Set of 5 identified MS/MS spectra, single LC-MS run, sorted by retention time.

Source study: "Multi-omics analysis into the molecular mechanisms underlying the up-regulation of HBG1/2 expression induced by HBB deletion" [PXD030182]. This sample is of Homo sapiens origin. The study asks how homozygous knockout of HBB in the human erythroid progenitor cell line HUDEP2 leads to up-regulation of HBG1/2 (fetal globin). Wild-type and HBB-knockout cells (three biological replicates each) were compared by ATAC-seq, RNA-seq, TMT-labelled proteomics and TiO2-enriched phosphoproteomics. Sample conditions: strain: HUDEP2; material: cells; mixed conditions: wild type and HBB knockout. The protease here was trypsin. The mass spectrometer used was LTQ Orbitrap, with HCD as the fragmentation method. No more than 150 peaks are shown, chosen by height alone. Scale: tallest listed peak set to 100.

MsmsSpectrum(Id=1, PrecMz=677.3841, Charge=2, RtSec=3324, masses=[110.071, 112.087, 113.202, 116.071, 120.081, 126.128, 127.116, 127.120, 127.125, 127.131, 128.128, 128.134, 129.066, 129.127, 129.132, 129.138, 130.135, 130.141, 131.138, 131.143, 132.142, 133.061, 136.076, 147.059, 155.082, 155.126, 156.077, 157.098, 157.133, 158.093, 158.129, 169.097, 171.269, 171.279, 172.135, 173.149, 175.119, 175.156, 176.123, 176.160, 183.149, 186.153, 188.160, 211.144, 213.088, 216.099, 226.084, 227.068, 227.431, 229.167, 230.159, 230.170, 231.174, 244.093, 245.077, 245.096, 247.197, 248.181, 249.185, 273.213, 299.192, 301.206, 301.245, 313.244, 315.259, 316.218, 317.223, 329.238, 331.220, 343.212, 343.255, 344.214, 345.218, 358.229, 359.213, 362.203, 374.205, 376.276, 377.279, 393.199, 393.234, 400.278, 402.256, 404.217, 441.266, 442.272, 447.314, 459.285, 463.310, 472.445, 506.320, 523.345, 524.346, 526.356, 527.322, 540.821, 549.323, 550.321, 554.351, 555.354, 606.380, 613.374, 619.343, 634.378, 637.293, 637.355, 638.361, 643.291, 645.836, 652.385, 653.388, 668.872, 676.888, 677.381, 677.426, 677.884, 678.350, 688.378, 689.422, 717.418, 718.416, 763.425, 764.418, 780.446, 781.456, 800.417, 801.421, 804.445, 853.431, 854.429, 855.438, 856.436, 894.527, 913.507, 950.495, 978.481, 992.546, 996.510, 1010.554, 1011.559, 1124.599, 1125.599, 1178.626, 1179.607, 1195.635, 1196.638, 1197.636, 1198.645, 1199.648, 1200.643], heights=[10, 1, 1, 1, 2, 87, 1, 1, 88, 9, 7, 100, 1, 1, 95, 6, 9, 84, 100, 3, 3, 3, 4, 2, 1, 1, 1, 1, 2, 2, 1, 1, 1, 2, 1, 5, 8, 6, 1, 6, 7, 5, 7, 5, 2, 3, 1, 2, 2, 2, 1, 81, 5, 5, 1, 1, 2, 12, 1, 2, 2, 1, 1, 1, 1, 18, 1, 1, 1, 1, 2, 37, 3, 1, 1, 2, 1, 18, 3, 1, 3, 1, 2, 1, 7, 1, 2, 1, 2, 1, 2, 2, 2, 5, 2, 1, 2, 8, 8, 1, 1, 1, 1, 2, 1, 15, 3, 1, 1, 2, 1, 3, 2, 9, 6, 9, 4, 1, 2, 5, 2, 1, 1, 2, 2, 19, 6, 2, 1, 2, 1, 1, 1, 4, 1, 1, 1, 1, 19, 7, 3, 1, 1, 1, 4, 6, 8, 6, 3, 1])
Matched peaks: 126.128 reporter ion, 127.120 reporter ion, 127.125 reporter ion, 127.131 reporter ion, 128.128 reporter ion, 128.134 reporter ion, 129.127 reporter ion, 129.132 reporter ion, 129.138 reporter ion, 130.135 reporter ion, 130.141 reporter ion, 131.138 reporter ion, 131.143 reporter ion, 132.142 reporter ion isotope, 136.076 imm(Y), 230.170 whole tag, 231.174 whole tag isotope, 316.218 a1, 317.223 a1 isotope, 344.214 b1, 345.218 b1 isotope, 374.205 int. PIY, 376.276 y1, 377.279 y1 isotope, 441.266 b2, 442.272 b2 isotope, 526.356 a3, 550.321 y2, 554.351 b3, 555.354 b3 isotope, 619.343 y3-H2O, 637.355 y3, 638.361 y3 isotope, 668.872 parent-NH3++, 677.381 parent++, 677.884 parent++ isotope, 689.422 a4, 717.418 b4, 718.416 b4 isotope, 800.417 y4, 801.421 y4 isotope, 804.445 b5, 913.507 y5, 992.546 y6-H2O, 1010.554 y6, 1011.559 y6 isotope
Best candidate: [+229.1629]-NPIYSC[+71.0371]K[+229.1629] (highly likely)

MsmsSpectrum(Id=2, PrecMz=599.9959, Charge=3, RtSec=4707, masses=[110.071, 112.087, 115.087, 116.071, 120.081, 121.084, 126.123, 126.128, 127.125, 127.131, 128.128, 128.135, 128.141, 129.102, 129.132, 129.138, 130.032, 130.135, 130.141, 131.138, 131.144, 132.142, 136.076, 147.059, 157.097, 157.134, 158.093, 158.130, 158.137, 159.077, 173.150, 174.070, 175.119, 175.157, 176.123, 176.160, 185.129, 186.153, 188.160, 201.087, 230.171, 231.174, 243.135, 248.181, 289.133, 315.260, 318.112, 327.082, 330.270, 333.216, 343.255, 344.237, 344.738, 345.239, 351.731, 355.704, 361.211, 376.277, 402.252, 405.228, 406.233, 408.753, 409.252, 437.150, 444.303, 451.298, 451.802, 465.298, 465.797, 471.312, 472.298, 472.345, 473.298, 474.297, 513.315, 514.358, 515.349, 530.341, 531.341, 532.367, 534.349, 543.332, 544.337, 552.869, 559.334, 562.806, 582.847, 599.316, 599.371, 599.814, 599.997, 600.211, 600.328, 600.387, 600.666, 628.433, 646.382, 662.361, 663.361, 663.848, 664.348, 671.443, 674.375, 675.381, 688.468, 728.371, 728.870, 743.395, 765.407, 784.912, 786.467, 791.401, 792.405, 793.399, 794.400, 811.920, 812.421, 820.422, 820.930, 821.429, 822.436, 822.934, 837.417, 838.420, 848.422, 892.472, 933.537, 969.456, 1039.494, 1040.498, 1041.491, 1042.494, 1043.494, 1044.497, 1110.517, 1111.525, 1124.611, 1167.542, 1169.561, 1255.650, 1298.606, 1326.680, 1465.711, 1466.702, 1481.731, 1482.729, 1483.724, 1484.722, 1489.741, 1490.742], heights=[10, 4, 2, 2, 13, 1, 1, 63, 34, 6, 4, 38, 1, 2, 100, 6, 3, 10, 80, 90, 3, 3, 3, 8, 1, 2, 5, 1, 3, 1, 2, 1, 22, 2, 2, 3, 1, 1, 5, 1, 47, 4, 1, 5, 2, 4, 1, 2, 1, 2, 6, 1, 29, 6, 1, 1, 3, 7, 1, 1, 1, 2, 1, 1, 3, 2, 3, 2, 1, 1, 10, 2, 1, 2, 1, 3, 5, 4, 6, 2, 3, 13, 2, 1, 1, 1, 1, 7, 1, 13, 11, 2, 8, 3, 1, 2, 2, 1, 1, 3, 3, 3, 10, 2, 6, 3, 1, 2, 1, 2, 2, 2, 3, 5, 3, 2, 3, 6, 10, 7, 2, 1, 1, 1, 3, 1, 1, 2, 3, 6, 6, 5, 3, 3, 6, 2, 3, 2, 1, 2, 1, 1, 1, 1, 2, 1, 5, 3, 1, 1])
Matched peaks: 112.087 imm(R-NH3), 120.081 imm(F), 121.084 imm(F) isotope, 126.123 reporter ion, 126.128 reporter ion, 127.125 reporter ion, 127.131 reporter ion, 128.128 reporter ion, 128.135 reporter ion, 128.141 reporter ion, 129.102 int. GV-CO, 129.132 reporter ion, 129.138 reporter ion, 130.135 reporter ion, 130.141 reporter ion, 131.138 reporter ion, 131.144 reporter ion, 132.142 reporter ion isotope, 157.097 int. GV, 158.093 y1-NH3, 175.119 y1, 176.123 y1 isotope, 201.087 int. EA, 230.171 whole tag, 231.174 whole tag isotope, 315.260 a1, 343.255 b1, 344.738 y4++, 345.239 y4++ isotope, 402.252 y5++, 437.150 int. C[+71.0371]FD, 444.303 a2, 472.298 b2, 473.298 b2 isotope, 514.358 int. GVK[+229.1629], 543.332 b3, 544.337 b3 isotope, 562.806 y7++, 599.997 parent+++, 600.328 parent+++ isotope, 600.666 parent+++ 2nd isotope, 646.382 a4, 663.848 y9++, 664.348 y9++ isotope, 671.443 y4-NH3, 674.375 b4, 675.381 b4 isotope, 688.468 y4, 728.371 y10++, 728.870 y10++ isotope, 786.467 y5-NH3, 820.422 a5, 848.422 b5, 933.537 y6-NH3, 1110.517 b7, 1111.525 b7 isotope, 1124.611 y7, 1167.542 b8, 1255.650 y8, 1326.680 y9
Best candidate: [+229.1629]-LEAMC[+71.0371]FDGVK[+229.1629]R (highly likely)

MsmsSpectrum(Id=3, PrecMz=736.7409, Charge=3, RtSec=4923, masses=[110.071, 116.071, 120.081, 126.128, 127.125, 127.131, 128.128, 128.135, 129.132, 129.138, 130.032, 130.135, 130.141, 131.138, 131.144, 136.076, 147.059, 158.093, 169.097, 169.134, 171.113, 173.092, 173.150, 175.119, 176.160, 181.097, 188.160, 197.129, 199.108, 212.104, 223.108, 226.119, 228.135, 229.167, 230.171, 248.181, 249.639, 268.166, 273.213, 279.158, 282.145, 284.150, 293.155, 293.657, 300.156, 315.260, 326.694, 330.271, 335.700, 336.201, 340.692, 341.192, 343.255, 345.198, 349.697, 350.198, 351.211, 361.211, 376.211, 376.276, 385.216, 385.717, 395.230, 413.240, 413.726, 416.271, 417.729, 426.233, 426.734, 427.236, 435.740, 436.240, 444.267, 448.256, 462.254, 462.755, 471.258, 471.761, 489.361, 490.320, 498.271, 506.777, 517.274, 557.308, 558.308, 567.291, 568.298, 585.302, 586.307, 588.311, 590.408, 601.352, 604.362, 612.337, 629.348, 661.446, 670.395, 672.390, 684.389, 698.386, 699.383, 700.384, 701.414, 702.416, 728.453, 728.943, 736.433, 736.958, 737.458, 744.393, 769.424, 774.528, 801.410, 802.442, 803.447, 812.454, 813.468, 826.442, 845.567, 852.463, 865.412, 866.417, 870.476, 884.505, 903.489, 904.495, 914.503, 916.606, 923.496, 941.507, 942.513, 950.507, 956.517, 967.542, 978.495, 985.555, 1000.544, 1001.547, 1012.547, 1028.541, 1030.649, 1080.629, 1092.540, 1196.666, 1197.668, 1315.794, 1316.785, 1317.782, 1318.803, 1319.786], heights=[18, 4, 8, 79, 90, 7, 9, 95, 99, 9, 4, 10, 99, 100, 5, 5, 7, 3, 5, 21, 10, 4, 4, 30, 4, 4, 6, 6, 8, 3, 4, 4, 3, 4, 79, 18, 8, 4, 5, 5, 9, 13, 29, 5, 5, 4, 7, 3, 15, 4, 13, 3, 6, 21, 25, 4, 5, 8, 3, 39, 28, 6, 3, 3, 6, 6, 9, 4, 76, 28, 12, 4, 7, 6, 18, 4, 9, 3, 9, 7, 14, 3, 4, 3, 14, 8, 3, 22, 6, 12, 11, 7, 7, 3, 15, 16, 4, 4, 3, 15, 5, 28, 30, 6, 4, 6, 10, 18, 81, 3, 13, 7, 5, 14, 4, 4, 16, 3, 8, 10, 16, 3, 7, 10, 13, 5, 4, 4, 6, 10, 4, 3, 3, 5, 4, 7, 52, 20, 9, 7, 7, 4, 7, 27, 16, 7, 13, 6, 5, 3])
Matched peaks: 110.071 imm(H), 126.128 reporter ion, 127.125 reporter ion, 127.131 reporter ion, 128.128 reporter ion, 128.135 reporter ion, 129.132 reporter ion, 129.138 reporter ion, 130.135 reporter ion, 130.141 reporter ion, 131.138 reporter ion, 131.144 reporter ion, 158.093 y1-NH3, 169.097 int. AP, 169.134 int. PV-CO, 171.113 int. PT-CO, 173.092 int. AT, 175.119 y1, 181.097 int. PT-H2O, 197.129 int. PV, 199.108 int. PT, 228.135 int. QV, 230.171 whole tag, 249.639 b2++, 268.166 int. APV, 282.145 int. PTT-H2O, 284.150 b3-H2O++, 293.155 b3++, 293.657 b3++ isotope, 300.156 int. PTT, 340.692 b4-H2O++, 341.192 b4-H2O++ isotope, 349.697 b4++, 350.198 b4++ isotope, 361.211 b1, 376.211 b5-H2O++, 385.216 b5++, 385.717 b5++ isotope, 395.230 int. PVPT, 413.240 int. PTTL, 426.734 b6-H2O++, 427.236 b6-H2O++ isotope, 435.740 b6++, 436.240 b6++ isotope, 462.254 b7-H2O++, 462.755 b7-H2O++ isotope, 471.258 b7++, 471.761 b7++ isotope, 498.271 b2, 506.777 b8++, 517.274 y4, 557.308 a3, 567.291 b3-H2O, 568.298 b3-H2O isotope, 585.302 b3, 586.307 b3 isotope, 588.311 y5, 612.337 int. PTTLAQ, 670.395 a4, 698.386 b4, 699.383 b4 isotope, 769.424 b5, 802.442 y7, 803.447 y7 isotope, 812.454 y16++, 852.463 b6-H2O, 870.476 b6, 903.489 y8, 904.495 y8 isotope, 923.496 b7-H2O, 941.507 b7, 942.513 b7 isotope, 1000.544 y9, 1001.547 y9 isotope, 1012.547 b8, 1196.666 y11, 1197.668 y11 isotope
Best candidate: [+229.1629]-MHSLATAAPVPTTLAQVDR (almost certain)
Molecular formula: C93[13C]4H163N26[15N]O29S; Monoisotopic mass: 2207.1935 Da; Cleavages seen: 14 of 18; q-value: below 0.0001

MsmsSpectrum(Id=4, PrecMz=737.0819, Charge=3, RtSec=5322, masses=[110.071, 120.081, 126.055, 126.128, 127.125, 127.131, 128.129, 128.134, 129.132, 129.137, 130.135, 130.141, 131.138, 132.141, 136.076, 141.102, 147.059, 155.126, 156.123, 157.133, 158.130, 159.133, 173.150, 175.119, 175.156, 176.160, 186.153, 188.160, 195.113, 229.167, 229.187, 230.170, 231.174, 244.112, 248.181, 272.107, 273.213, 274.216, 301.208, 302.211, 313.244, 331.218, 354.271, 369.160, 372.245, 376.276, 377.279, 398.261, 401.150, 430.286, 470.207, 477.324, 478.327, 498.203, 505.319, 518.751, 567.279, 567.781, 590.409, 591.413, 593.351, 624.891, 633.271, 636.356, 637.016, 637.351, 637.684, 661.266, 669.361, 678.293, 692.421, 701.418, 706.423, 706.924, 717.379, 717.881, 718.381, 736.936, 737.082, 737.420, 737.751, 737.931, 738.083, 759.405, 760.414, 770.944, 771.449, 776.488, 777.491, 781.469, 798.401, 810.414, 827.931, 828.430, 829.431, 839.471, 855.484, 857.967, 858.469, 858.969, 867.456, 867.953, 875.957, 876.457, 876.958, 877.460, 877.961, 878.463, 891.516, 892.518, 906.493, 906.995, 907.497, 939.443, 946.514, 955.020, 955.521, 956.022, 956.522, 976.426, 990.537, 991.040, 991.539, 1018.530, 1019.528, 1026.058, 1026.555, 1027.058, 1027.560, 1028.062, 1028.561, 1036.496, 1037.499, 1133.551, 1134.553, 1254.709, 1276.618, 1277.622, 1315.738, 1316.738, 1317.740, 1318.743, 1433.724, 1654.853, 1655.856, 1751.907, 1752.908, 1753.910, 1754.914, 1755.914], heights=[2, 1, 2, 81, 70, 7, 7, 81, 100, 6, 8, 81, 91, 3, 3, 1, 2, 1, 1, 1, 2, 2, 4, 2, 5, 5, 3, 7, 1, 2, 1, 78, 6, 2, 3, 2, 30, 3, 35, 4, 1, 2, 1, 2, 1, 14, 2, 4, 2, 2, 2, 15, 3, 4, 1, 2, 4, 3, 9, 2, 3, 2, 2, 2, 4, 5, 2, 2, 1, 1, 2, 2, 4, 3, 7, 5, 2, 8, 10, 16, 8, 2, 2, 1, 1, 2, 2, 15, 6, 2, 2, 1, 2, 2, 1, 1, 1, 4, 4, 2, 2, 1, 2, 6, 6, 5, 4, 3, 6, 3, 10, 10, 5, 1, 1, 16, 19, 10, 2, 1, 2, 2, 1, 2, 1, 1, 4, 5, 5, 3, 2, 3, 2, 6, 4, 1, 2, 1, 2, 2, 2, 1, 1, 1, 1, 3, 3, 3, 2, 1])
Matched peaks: 126.128 reporter ion, 127.125 reporter ion, 127.131 reporter ion, 128.129 reporter ion, 128.134 reporter ion, 129.132 reporter ion, 129.137 reporter ion, 130.135 reporter ion, 130.141 reporter ion, 131.138 reporter ion, 132.141 reporter ion isotope, 136.076 imm(Y), 195.113 int. PP, 230.170 whole tag, 231.174 whole tag isotope, 244.112 int. PC[+71.0371]-CO, 272.107 int. PC[+71.0371], 273.213 a1, 274.216 a1 isotope, 301.208 b1, 302.211 b1 isotope, 369.160 int. PPC[+71.0371], 376.276 y1, 377.279 y1 isotope, 398.261 b2, 401.150 int. PC[+71.0371]E, 477.324 y2, 478.327 y2 isotope, 498.203 int. PPC[+71.0371]E, 590.409 y3, 591.413 y3 isotope, 624.891 y6++, 636.356 int. YK[+229.1629]D, 637.016 y11+++, 637.351 y11+++ isotope, 637.684 y11+++ 2nd isotope, 661.266 int. PPC[+71.0371]EY, 669.361 b4, 706.423 y7++, 706.924 y7++ isotope, 717.379 b8++, 717.881 b8++ isotope, 718.381 b8++ 2nd isotope, 737.082 parent+++, 737.420 parent+++ isotope, 737.751 parent+++ 2nd isotope, 738.083 parent+++ 3rd isotope, 770.944 y8++, 771.449 y8++ isotope, 776.488 y4, 777.491 y4 isotope, 798.401 b5, 810.414 b9++, 857.967 y9++, 858.469 y9++ isotope, 858.969 y9++ 2nd isotope, 891.516 y5, 892.518 y5 isotope, 906.493 y10++, 906.995 y10++ isotope, 907.497 y10++ 2nd isotope, 955.020 y11++, 955.521 y11++ isotope, 956.022 y11++ 2nd isotope, 956.522 y11++ 3rd isotope, 1018.530 int. PPC[+71.0371]EYK[+229.1629], 1019.528 int. PPC[+71.0371]EYK[+229.1629] isotope, 1036.496 int. PC[+71.0371]EYK[+229.1629]D, 1037.499 int. PC[+71.0371]EYK[+229.1629]D isotope
Best candidate: [+229.1629]-APPC[+71.0371]EYK[+229.1629]DWLTK[+229.1629] (highly likely)

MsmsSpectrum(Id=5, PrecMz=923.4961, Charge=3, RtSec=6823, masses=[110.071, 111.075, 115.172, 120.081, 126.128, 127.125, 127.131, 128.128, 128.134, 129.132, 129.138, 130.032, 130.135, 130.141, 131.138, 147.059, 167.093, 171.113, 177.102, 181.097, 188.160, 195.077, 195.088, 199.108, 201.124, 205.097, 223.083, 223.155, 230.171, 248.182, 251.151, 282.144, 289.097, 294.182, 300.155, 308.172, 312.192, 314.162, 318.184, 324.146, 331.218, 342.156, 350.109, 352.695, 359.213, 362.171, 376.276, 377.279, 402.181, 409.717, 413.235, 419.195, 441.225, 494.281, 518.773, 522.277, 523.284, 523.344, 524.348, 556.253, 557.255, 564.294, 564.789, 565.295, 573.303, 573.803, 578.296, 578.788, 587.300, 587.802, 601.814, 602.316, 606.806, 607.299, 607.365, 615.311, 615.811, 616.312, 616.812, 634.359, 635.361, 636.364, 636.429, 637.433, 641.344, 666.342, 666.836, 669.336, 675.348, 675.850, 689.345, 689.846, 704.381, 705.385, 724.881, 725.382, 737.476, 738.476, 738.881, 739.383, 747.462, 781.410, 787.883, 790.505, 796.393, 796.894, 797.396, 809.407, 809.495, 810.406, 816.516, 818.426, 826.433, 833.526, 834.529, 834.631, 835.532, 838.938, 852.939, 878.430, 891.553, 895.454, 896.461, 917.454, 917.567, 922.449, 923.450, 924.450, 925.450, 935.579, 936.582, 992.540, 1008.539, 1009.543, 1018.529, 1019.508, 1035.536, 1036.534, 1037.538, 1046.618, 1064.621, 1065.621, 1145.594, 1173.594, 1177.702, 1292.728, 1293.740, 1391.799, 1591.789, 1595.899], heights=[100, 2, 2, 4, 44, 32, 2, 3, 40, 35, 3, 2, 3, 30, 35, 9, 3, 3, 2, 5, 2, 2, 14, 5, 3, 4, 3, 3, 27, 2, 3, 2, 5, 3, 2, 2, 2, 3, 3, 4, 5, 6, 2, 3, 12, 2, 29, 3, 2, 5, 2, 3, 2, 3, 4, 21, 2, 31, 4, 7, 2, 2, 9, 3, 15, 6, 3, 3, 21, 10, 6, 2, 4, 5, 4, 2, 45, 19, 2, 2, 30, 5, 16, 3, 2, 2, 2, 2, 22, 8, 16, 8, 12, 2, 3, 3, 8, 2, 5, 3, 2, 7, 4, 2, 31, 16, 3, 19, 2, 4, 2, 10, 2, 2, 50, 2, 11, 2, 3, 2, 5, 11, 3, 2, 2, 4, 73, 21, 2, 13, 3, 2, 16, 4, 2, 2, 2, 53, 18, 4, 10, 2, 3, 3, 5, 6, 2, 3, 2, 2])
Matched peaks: 110.071 imm(H), 111.075 imm(H) isotope, 120.081 imm(F), 126.128 reporter ion, 127.125 reporter ion, 127.131 reporter ion, 128.128 reporter ion, 128.134 reporter ion, 129.132 reporter ion, 129.138 reporter ion, 130.135 reporter ion, 130.141 reporter ion, 131.138 reporter ion, 167.093 int. HG-CO, 171.113 int. TP-CO, 177.102 int. GF-CO, 181.097 int. TP-H2O, 195.088 int. HG, 199.108 int. TP, 205.097 int. GF, 223.155 int. LH-CO, 230.171 whole tag, 251.151 int. LH, 282.144 int. TPT-H2O, 289.097 int. C[+71.0371]N, 294.182 int. PTL-H2O, 300.155 int. TPT, 308.172 int. LHG, 312.192 int. PTL, 331.218 a1, 342.156 int. HGF, 359.213 b1, 362.171 int. FVD, 376.276 y1, 377.279 y1 isotope, 402.181 int. LC[+71.0371]N, 419.195 int. GFVD, 441.225 int. HGFV, 494.281 a2, 522.277 b2, 523.284 b2 isotope, 523.344 y2, 524.348 y2 isotope, 578.296 b7-H2O++, 578.788 b7-NH3++, 587.300 b7++, 587.802 b7++ isotope, 606.806 b8-H2O++, 607.299 b8-NH3++, 607.365 a3, 615.811 b8++, 616.312 b8++ isotope, 616.812 b8++ 2nd isotope, 635.361 b3, 636.364 b3 isotope, 636.429 y3, 637.433 y3 isotope, 689.345 b9++, 689.846 b9++ isotope, 737.476 y4, 738.476 y4 isotope, 738.881 b10++, 739.383 b10++ isotope, 781.410 a4, 787.883 b11-NH3++, 796.393 b11++, 796.894 b11++ isotope, 797.396 b11++ 2nd isotope, 809.407 b4, 810.406 b4 isotope, 816.516 y5-H2O, 834.529 y5, 835.532 y5 isotope, 852.939 b12++, 917.454 b13++, 917.567 y6-H2O, 935.579 y6, 936.582 y6 isotope, 1008.539 a6, 1009.543 a6 isotope, 1018.529 b6-H2O, 1019.508 b6-NH3, 1036.534 b6, 1037.538 b6 isotope, 1046.618 y7-H2O, 1064.621 y7, 1065.621 y7 isotope, 1145.594 a7, 1173.594 b7, 1177.702 y8, 1292.728 y9, 1293.740 y9 isotope, 1391.799 y10, 1591.789 b11, 1595.899 y12
Best candidate: [+229.1629]-EYLC[+71.0371]NLHGFVDIETPTLFK[+229.1629] (highly likely)